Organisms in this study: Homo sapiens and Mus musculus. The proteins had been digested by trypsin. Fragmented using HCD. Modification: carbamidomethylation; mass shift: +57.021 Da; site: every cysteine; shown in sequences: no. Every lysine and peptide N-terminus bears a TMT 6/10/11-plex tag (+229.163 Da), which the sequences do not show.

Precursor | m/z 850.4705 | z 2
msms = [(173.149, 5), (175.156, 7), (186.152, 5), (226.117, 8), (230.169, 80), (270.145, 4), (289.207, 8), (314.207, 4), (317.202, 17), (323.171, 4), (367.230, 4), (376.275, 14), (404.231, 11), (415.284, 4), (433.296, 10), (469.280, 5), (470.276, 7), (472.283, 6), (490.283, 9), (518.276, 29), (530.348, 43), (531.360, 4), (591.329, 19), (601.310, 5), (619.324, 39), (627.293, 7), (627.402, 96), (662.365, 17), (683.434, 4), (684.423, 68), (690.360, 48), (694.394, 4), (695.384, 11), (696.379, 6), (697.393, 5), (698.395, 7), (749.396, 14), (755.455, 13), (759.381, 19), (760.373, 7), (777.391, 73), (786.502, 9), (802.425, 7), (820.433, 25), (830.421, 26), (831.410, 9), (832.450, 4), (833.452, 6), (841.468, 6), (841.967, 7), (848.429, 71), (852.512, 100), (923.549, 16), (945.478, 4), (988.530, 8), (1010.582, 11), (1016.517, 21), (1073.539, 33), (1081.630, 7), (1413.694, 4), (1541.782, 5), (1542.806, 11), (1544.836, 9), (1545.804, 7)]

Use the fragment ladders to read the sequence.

Converting the precursor at m/z 850.4705 (2+) to neutral mass gives 1698.926 Da.

The y ladder begins at 19.018 (water plus a proton) and is read from the C-terminus:
y1 376.275: +357.257 = K(+229.16)
y2 433.296: +57.021 = G
y3 530.348: +97.052 = P
y4 627.402: +97.054 = P
y5 684.423: +57.021 = G
y6 755.455: +71.032 = A
y7 852.512: +97.057 = P
y8 923.549: +71.037 = A
y9 1010.582: +87.033 = S
Whole peptide (MH+) minus the last y ion: 689.35 = a gap, left open

Reading from the N-terminal end, the b series starts at a proton (1.007):
b1 317.202: +316.195 = S with the terminal +229.16
b2 404.231: +87.029 = S
b3 518.276: +114.045 = N
b4 619.324: +101.048 = T
b5 690.360: +71.036 = A
b6 777.391: +87.031 = S
b7 848.429: +71.038 = A
b8 945.478: +97.049 = P
b9 1016.517: +71.039 = A
b10 1073.539: +57.022 = G

Answer: the peptide is SSNTASAPAGPPGK, with calculated mass 1698.931 Da.

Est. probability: 99%
Fragment ions:
int(PAG) 226.117
whole tag 230.169
a1 289.207
b1 317.202
int(PAGP) 323.171
y1 376.275
b2 404.231
y2-H2O 415.284
y2 433.296
a3 490.283
b3 518.276
y3 530.348
a4 591.329
b4-H2O 601.310
b4 619.324
y4 627.402
a5 662.365
y5 684.423
b5 690.360
a6 749.396
y6 755.455
b6-H2O 759.381
b6-NH3 760.373
b6 777.391
a7 820.433
b7-H2O 830.421
b7-NH3 831.410
precursor-H2O++ 841.468
precursor-H2O++ M+1 841.967
b7 848.429
y7 852.512
y8 923.549
b8 945.478
a9 988.530
y9 1010.582
b9 1016.517
b10 1073.539